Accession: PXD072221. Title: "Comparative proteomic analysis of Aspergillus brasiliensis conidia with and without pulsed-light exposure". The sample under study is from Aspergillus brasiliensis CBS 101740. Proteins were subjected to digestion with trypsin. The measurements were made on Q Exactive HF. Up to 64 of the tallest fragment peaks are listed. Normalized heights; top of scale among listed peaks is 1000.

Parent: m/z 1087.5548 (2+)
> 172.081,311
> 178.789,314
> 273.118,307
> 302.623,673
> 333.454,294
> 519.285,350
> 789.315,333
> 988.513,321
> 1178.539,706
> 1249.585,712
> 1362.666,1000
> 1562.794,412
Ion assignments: int. ANS at 273.12, y(5)+ at 519.29, y(11)+ at 1178.54, y(12)+ at 1249.59, y(13)+ at 1362.67, y(15)+ at 1562.79
Candidate sequences:
1. AVPAAAMSILANSGQIC[+57.0215]VASSR (prob. 0.60)
2. something else (prob. 0.40)